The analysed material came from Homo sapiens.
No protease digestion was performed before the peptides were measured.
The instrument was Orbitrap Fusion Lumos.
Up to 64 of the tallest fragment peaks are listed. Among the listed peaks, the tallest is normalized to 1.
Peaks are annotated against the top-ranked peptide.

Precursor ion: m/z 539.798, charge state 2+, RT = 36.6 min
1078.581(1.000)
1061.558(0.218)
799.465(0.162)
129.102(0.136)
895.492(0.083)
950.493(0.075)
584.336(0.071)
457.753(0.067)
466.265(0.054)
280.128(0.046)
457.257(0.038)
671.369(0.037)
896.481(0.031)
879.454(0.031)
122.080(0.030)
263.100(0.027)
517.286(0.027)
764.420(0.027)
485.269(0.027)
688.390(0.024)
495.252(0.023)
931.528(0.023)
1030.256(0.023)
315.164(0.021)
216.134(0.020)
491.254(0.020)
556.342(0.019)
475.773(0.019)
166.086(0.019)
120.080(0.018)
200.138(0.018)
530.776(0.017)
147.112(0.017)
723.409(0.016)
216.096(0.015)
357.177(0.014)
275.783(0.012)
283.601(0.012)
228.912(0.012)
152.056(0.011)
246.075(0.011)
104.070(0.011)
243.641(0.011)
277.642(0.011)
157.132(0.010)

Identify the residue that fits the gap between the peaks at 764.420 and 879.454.
The interval measures 115.034 and matches aspartate (D), residue mass 115.027.

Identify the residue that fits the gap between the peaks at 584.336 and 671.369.
The separation is 87.033, consistent with serine (S) at residue mass 87.032.

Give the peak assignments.
y(1) +F 166.086; y(2) +N 280.128; y(4) +SK 495.252; y(7) +GIV 764.420; y(8) +D 879.454; y(9) +A 950.493; b(2) +KA 200.138; b(3) +D 315.164; b(5) +GI 485.269; b(6) +V 584.336; b(7) +S 671.369; b(8) +K 799.465; b(9)++ +N 457.257; y(2)-NH3 263.100; b(9)-H2O 895.492; b(9)-NH3 896.481; a(6) 556.342; parent 1078.581; int. ADGI 357.177; imm(F) 120.080

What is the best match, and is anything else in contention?
KADGIVSKNF
Chance of being right: 99%
Other contenders: none close

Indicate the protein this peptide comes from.
Small ribosomal subunit protein eS21 (RPS21, P63220), residues 74 to 83.